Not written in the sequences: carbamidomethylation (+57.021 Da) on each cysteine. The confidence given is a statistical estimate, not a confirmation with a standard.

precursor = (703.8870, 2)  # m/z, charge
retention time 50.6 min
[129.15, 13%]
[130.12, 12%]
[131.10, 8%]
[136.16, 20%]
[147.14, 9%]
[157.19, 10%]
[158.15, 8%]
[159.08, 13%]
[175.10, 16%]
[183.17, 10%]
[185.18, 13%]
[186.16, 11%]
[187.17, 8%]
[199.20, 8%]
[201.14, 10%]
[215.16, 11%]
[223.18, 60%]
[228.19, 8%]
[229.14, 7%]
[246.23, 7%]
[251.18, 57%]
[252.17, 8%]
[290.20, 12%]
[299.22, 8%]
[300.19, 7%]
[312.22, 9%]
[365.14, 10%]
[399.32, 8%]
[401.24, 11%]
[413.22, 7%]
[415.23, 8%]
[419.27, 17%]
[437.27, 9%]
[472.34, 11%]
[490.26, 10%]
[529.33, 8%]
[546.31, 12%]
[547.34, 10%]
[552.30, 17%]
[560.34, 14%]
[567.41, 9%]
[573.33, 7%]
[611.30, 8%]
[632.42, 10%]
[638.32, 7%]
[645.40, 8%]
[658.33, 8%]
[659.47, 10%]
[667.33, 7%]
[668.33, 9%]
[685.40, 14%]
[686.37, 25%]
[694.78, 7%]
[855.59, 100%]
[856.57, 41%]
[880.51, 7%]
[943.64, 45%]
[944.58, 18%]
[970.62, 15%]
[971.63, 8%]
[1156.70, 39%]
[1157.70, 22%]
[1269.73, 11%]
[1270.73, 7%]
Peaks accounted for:
y1-H2O	157.19
Imm-W	159.08
y1	175.10
a2	223.18
b2	251.18
y4-NH3	401.24
b3-H2O	419.27
b3	437.27
y5-NH3	472.34
y6-NH3	529.33
y6	546.31
b4	552.30
b11++	573.33
y7	645.40
p-H2O++	694.78
y9	855.59
y9 iso1	856.57
y10	970.62
y11	1156.70
y11 iso1	1157.70
y12	1269.73
y12 iso1	1270.73
Candidates, best first:
1. HLWDPIVGAGVSR - 0.99
Formula: C64H99N19O17
Precursor mass error: +9.1 ppm
Share of listed intensity explained: 52%
Cleavages seen: 8 of 12
Source protein: Multidrug resistance protein A (Tb08.26N11.730, Q581W6)
Location: 133-145
Taxon: Trypanosoma brucei
Measured neutral mass: 1405.759 Da

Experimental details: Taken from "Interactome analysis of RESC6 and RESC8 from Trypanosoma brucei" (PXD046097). In terms of species, the sample is from Trypanosoma brucei. The sample: strain: procyclic form 29-13; material: mitochondrial extract; extract: streptavidin pulldown of biotinylated proteins; genotype: parental (no TurboID). Cleavage enzyme: trypsin. Measured on Orbitrap Fusion Lumos (HCD). Fragment masses are of low resolution, good to about 0.5 m/z.